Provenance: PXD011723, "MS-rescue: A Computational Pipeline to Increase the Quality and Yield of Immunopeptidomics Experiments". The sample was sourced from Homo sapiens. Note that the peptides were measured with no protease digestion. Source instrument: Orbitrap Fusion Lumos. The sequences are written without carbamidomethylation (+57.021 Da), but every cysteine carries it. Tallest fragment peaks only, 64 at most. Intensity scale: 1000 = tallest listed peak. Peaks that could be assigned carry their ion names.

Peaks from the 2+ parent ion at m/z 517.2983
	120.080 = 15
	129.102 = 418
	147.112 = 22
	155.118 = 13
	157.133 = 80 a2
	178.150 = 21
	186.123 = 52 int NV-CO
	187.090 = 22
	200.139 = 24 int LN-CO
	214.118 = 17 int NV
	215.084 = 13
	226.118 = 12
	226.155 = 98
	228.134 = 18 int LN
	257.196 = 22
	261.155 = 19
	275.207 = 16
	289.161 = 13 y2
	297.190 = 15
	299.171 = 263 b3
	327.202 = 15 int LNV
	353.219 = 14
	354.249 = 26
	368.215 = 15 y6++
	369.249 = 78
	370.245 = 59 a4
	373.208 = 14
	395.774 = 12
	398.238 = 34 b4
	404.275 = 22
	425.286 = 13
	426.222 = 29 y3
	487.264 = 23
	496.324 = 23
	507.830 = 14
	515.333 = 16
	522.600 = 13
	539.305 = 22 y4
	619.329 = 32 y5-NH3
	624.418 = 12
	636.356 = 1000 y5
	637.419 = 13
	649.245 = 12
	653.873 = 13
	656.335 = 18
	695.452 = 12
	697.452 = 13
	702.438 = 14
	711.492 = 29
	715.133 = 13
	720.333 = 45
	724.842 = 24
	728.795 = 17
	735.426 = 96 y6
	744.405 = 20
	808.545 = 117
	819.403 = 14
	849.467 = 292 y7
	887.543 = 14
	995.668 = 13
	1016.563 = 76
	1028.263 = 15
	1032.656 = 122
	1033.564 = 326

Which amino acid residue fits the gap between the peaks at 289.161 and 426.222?
The residue mass of histidine (H) is 137.059, which matches the gap of 137.061.

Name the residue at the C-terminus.
Arginine, written R.

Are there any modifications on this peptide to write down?
No modifications to list.

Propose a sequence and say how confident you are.
1. ALNVPLHNR (confidence 99%)

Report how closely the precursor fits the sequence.
That is an error of -0.8 ppm, since the calculated m/z is 517.2987.

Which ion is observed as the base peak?
The ion y5 accounts for m/z 636.356: the last 5 residues (PLHNR), charge 1+.